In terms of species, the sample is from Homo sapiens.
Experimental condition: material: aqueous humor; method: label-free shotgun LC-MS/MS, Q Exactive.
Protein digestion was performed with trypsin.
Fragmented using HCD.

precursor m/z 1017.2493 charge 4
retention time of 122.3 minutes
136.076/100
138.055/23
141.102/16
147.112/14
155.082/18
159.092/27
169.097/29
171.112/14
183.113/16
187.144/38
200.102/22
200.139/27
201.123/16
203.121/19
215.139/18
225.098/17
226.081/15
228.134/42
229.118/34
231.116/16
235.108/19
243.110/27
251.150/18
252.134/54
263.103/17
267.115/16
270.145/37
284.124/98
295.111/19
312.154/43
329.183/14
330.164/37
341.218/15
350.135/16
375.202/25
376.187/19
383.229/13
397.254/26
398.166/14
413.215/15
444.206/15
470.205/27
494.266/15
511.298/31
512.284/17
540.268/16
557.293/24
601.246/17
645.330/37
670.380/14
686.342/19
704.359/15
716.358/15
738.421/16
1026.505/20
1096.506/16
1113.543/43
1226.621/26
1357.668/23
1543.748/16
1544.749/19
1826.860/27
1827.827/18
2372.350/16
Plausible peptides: {"IDTINLFPATLFDAYMVAQNPGEWMLSC[Carbamidomethyl]QNLNHLK at M+1": "80%", "IDTINLFPATLFDAYMVAQN[Deamidated]PGEWMLSC[Carbamidomethyl]QNLNHLK": "5%"}
Protein match: Ceruloplasmin (CP, P00450)
Protein positions: 311-345
Protein's organism: Homo sapiens
Observed mass: 4064.968 Da (M+1 peak)
Peak identities for the first candidate:
147.112: y1+ +K
397.254: y3+ +HL
511.298: y4+ +N
738.421: y6+ +NL
1026.505: y8+ +C[Carbamidomethyl]Q
1113.543: y9+ +S
1226.621: y10+ +L
1357.668: y11+ +M
1543.748: y12+ +W
1826.860: y15+ +PGE
229.118: b2+ +ID
330.164: b3+ +T
557.293: b5+ +IN
670.380: b6+ +L
494.266: y4-NH3+
1096.506: y9-NH3+
312.154: b3-H2O+
540.268: b5-NH3+
201.123: a2+
252.134: int(PAT-H2O)
270.145: int(PAT)
284.124: int(PGE)
329.183: int(TIN)
341.218: int(INL)
350.135: int(DAY)
375.202: int(NLF)
376.187: int(LFD)
383.229: int(PATL)
398.166: int(NPGE)
413.215: int(VAQN)
444.206: int(DTIN)
470.205: int(PGEW)
601.246: int(PGEWM)
136.076: Imm-Y
159.092: Imm-W
1544.749: y12+ isotope